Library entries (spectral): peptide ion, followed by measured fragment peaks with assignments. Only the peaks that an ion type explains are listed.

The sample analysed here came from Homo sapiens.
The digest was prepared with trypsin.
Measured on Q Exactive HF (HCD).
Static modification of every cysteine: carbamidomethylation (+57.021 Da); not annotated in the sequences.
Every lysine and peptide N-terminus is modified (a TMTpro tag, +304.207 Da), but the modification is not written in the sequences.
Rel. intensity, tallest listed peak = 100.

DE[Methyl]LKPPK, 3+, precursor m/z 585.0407
305.21 / 29 tag ion
420.24 / 24 b1
451.32 / 45 y1
539.37 / 6 y4++
548.37 / 28 y2
554.85 / 21 b4++
563.30 / 15 b2
627.42 / 3 y3-H2O
645.43 / 100 y3
648.39 / 6 a3
667.44 / 7 y6++
676.39 / 16 b3
689.45 / 4 int(E[Methyl]LK)
1108.69 / 8 b4
Reliability: 90%

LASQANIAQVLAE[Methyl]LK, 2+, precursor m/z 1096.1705
200.10 / 4 int(QA)
299.17 / 7 int(ANI)
305.21 / 29 tag ion
390.30 / 21 a1
418.30 / 69 b1
451.32 / 100 y1
489.34 / 49 b2
548.37 / 5 a3
564.40 / 47 y2
576.37 / 26 b3
676.43 / 8 a4
686.42 / 10 b4-H2O
704.43 / 35 b4
707.46 / 48 y3
747.47 / 4 a5
775.47 / 38 b5
778.50 / 59 y4
861.52 / 6 a6
889.51 / 69 b6
891.59 / 48 y5
974.60 / 14 a7
990.65 / 24 y6
1002.59 / 56 b7
1073.63 / 39 b8
1087.17 / 5 parent-H2O++
1087.66 / 12 parent-NH3++
1101.70 / 6 y7-NH3
1118.71 / 18 y7
1173.70 / 5 a9
1184.67 / 4 b9-NH3
1189.75 / 35 y8
1201.69 / 41 b9
1283.73 / 4 b10-NH3
1300.76 / 30 b10
1302.84 / 5 y9
1413.84 / 18 b11
1416.88 / 7 y10
1484.88 / 14 b12
1487.91 / 7 y11
1627.94 / 10 b13
1703.00 / 6 y13
1741.03 / 4 b14
1774.04 / 6 y14
Reliability: 90%

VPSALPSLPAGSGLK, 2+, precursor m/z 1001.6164
167.08 / 2 int(PS-H2O)
185.09 / 2 int(PS)
238.12 / 2 int(PSA-H2O)
256.13 / 6 int(PSA)
298.18 / 2 int(LPS)
305.21 / 20 tag ion
369.21 / 5 int(PSAL)
376.29 / 35 a1
404.28 / 100 b1
451.32 / 19 y1
553.30 / 2 int(PSALPS)
564.40 / 4 y2
588.37 / 6 b3
621.43 / 9 y3
631.41 / 3 a4
641.39 / 2 b4-H2O
659.40 / 18 b4
708.46 / 6 y4
744.50 / 4 a5
765.48 / 14 y5
772.49 / 24 b5
836.51 / 3 y6
915.56 / 3 y7-H2O
933.57 / 56 y7
938.56 / 2 b7-H2O
956.57 / 3 b7
1046.66 / 5 y8
1069.67 / 4 b8
1133.69 / 2 y9
1212.72 / 2 y10-H2O
1230.74 / 29 y10
1343.82 / 3 y11
1414.86 / 2 y12
1598.95 / 11 y14
Reliability: 99%

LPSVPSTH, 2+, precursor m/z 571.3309
110.07 / 51 imm H
156.08 / 100 y1
157.10 / 2 int(PS-CO)
167.08 / 7 int(PS-H2O)
185.09 / 5 int(PS)
239.11 / 15 y2-H2O
257.12 / 20 y2
266.15 / 3 int(PSV-H2O)
268.13 / 8 int(PST-H2O)
284.16 / 2 int(PSV)
286.14 / 3 int(PST)
305.21 / 13 tag ion
326.15 / 2 y3-H2O
344.16 / 6 y3
390.30 / 14 a1
418.30 / 79 b1
423.20 / 5 y4-H2O
441.21 / 32 y4
515.35 / 2 b2
574.39 / 3 a3
584.37 / 10 b3-H2O
602.38 / 30 b3
673.46 / 15 a4
683.44 / 9 b4-H2O
701.45 / 32 b4
724.36 / 5 y7
867.53 / 2 b6-H2O
885.54 / 3 b6
986.59 / 1 b7
Reliability: 99%